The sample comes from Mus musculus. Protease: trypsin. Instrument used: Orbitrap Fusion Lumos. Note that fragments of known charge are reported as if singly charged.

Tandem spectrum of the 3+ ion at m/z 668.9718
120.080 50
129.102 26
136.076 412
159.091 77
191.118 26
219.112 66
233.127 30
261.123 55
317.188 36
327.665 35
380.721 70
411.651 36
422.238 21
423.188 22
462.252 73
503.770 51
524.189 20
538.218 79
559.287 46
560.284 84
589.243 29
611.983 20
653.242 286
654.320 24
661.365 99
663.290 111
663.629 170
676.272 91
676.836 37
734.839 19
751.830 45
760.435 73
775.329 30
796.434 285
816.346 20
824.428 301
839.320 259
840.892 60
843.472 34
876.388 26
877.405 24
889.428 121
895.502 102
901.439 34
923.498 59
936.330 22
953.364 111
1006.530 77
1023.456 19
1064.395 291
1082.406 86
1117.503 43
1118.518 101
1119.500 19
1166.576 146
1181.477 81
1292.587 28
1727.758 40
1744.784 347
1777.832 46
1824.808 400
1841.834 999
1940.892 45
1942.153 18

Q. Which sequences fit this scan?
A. YPIEHGIIT(+27.99)NWDDM(+15.99)EK
Chance of being right: 90%

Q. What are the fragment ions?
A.
1841.834: y15
136.076: immonium Y
1824.808: y15-17
1744.784: y14
1064.395: y8-18
653.242: y5
839.320: y6
663.629: precursor-17^3+ 13C
1166.576: b10
953.364: y7
663.290: precursor-17^3+
895.502: a8
1082.406: y8
538.218: y4
159.091: immonium W
462.252: b8^2+
923.498: b8
261.123: b2
1777.832: y15-64
751.830: y12^2+
1727.758: y14-17
676.836: b11^2+
411.651: y6-17^2+
233.127: a2
589.243: y9-18^2+
129.102: y1-18
423.188: y3
936.330: y7-17
816.346: y13^2+

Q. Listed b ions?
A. b2, b8, b10 and b11.

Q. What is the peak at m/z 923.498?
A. m/z 923.498 is b8: the first 8 residues (YPIEHGII), charge 1+.

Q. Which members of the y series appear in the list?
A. y3, y4, y5, y6, y7, y8, y12, y13, y14 and y15.